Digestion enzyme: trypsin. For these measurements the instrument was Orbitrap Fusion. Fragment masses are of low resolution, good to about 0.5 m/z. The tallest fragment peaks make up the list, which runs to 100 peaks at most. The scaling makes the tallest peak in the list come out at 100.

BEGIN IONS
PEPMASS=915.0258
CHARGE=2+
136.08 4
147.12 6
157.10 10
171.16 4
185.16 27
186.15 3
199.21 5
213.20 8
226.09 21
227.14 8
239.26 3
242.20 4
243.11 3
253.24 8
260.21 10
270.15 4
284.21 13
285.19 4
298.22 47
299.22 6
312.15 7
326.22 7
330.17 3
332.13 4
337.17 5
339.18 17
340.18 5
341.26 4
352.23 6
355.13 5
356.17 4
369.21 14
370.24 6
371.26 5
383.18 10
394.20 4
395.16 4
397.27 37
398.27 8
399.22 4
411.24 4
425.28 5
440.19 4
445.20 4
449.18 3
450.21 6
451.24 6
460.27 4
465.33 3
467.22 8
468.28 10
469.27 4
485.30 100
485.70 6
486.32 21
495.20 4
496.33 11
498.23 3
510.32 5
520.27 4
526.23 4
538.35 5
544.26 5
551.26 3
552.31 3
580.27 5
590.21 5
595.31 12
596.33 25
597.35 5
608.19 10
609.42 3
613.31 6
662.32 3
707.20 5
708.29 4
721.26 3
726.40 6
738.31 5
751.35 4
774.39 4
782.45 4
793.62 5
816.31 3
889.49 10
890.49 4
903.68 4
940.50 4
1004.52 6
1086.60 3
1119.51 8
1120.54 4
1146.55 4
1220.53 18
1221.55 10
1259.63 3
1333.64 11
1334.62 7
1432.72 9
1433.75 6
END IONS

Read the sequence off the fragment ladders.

From precursor m/z 915.0258 and charge 2+, the neutral mass comes to 1828.037 Da.

The y ladder begins at 19.018 (water plus a proton) and is read from the C-terminus:
y1 147.12: +128.10 = K/Q
y2 260.21: +113.09 = L/I
y4 485.30: +225.09 = a gap, perhaps K/Q + P
y5 613.31: +128.01 = K/Q
y6 726.40: +113.09 = L/I
y7 889.49: +163.09 = Y
y8 1004.52: +115.03 = D
y9 1119.51: +114.99 = D
y10 1220.53: +101.02 = T
y11 1333.64: +113.11 = L/I
y12 1432.72: +99.08 = V
The whole peptide (MH+) lies 396.32 above the last y ion, matching residues left unassigned

b series from the N-terminal end, starting value H+ (1.007):
b2 185.16: +184.15 = a gap, perhaps A + L/I, or P + S
b3 298.22: +113.06 = L/I
b4 397.27: +99.05 = V
b5 496.33: +99.06 = V
b6 609.42: +113.09 = L/I
b(n) 940.50: +331.08 = residues left unassigned

From these steps alone: <184.15>LVVLTDDYL(K/Q)<225.09>L(K/Q). L = Leu or Ile.

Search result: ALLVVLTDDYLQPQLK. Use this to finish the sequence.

184.15 Da is AL, whose residues add up to 184.121.
225.09 Da is PQ, whose residues add up to 225.111.
Peptide mass: 1828.035 Da (calculated).

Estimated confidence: firm
Marked peaks:
  136.08 Imm-Y
  147.12 y1
  157.10 a2
  185.16 b2
  242.20 y2-H2O
  260.21 y2
  270.15 a3
  298.22 b3
  369.21 a4
  397.27 b4
  398.27 b4 iso1
  467.22 y4-H2O
  468.28 y4-NH3 or a5
  485.30 y4
  496.33 b5
  595.31 y5-H2O
  596.33 y5-NH3
  597.35 y5-NH3 iso1
  609.42 b6
  613.31 y5
  726.40 y6
  889.49 y7
  890.49 y7 iso1
  940.50 b9
  1004.52 y8
  1119.51 y9
  1120.54 y9 iso1
  1220.53 y10
  1221.55 y10 iso1
  1333.64 y11
  1334.62 y11 iso1
  1432.72 y12
  1433.75 y12 iso1